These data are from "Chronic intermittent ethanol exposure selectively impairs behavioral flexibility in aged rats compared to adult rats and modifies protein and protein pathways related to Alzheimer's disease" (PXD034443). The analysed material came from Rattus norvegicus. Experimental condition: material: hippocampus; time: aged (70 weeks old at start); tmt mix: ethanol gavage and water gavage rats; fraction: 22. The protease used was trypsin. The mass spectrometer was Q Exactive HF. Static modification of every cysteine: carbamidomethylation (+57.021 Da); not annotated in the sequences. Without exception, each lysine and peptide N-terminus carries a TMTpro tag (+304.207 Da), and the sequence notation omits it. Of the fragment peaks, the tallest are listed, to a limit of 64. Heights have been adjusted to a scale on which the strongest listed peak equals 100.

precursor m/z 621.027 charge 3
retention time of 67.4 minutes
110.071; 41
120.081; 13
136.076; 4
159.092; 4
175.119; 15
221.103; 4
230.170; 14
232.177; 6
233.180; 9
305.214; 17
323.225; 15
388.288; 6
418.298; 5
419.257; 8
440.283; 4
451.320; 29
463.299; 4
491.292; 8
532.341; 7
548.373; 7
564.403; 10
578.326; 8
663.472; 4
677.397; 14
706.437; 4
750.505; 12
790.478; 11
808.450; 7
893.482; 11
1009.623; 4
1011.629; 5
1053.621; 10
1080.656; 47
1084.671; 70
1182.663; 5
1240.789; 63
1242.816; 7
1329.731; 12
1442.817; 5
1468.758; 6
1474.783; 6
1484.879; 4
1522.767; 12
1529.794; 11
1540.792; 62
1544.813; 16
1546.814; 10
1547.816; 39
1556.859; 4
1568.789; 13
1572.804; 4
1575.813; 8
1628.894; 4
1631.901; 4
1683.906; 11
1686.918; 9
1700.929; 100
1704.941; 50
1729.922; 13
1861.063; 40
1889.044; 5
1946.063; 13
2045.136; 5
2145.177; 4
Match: NIFEKPFMAR [probable]
Chemical formula: C74[13C]14H139N17[15N]4O20S
Calculated mass: 1860.0577 Da
Intensity explained: 15%
Bonds covered: 6 of 9
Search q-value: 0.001
Protein match: Lactadherin (Mfge8, P70490)
Protein positions: 396-405
Taxon: Rattus norvegicus
Fragment annotation:
m/z 175.119: y1
m/z 1053.621: y6
m/z 1182.663: y7
m/z 1329.731: y8
m/z 1442.817: y9
m/z 419.257: b1
m/z 532.341: b2
m/z 808.450: b4
m/z 1484.879: b7
m/z 1861.063: precursor
m/z 120.081: imm F
m/z 305.214: whole tag